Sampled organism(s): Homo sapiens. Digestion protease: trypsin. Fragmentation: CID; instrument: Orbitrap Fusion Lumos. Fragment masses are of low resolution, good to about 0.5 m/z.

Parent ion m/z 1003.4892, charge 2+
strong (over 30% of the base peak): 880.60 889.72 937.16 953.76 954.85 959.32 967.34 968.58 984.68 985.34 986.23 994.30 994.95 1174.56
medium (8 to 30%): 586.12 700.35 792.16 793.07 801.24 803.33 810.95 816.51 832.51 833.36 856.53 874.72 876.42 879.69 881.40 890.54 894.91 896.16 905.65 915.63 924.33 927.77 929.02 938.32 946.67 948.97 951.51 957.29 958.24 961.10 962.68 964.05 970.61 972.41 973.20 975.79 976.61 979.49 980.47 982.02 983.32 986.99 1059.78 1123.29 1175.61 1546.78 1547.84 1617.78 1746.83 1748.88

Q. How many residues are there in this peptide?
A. Number of residues: 17.

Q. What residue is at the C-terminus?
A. K, lysine.

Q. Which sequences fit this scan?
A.
1) LDNSRDLNMDC(cam)IVAEIK (prob. 99%)

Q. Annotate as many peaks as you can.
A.
- 832.51: y7
- 889.72: y15++
- 586.12: b5
- 1174.56: b10
- 1546.78: b13
- 1617.78: b14
- 1746.83: b15
- 880.60: y15-H2O++
- 994.30: p-H2O++
- 833.36: y7 iso1
- 1175.61: b10 iso1
- 1547.84: b13 iso1

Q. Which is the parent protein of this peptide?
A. Keratin, type II cuticular Hb3 (KRT83, P78385), residues 268 to 284.

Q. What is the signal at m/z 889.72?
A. m/z 889.72 is y15++: the last 15 residues (NSRDLNMDCIVAEIK), charge 2+.